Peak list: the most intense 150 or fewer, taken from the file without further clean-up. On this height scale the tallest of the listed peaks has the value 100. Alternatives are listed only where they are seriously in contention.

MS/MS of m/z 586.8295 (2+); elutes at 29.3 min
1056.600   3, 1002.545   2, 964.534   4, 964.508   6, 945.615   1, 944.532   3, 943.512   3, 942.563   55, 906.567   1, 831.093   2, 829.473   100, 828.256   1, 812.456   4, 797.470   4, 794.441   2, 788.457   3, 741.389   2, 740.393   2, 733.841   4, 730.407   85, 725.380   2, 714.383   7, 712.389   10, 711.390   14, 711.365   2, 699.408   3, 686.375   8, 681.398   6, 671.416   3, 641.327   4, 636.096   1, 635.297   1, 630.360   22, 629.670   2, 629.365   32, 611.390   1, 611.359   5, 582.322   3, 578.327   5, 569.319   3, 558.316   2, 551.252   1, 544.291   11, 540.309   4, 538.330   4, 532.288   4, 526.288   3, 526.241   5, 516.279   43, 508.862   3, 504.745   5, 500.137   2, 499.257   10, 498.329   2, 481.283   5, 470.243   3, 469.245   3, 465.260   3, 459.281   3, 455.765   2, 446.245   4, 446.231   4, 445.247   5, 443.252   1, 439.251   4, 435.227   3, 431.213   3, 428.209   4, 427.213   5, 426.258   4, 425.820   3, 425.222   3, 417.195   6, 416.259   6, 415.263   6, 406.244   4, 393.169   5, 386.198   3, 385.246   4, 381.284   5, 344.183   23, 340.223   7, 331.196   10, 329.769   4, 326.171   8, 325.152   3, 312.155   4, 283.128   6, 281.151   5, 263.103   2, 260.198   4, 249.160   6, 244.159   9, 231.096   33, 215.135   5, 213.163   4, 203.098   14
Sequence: TELVTIANSPK (almost certain, 99%)
Modified residues: none
Molecular formula: C51H89N13O18
Calculated mass: 1171.6449 Da
Explained intensity: 58%
Bond coverage: 7 of 10
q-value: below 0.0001
Protein match: Probable peptidoglycan D,D-transpeptidase FtsI (ftsI, B8H0A0)
Measured neutral mass: 1171.644 Da
Residues the ladder does not order: T1-E2, S9-K11
Marked peaks:
331.196  y3
445.247  y4
516.279  y5
629.365  y6
730.407  y7
829.473  y8
942.563  y9
231.096  b2
344.183  b3
443.252  b4
544.291  b5
428.209  y4-NH3
499.257  y5-NH3
611.359  y6-H2O
812.456  y8-NH3
406.244  y8-H2O^2+
326.171  b3-H2O
526.288  b5-H2O
578.327  precursor-NH3^2+
385.246  internal-VTIA

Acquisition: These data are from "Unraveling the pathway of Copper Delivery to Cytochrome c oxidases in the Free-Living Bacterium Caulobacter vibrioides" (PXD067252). Material from Caulobacter vibrioides NA1000 was analysed. Recorded for this sample: strain: NA1000; material: whole cells. Digestion: trypsin. Instrument | timsTOF Pro.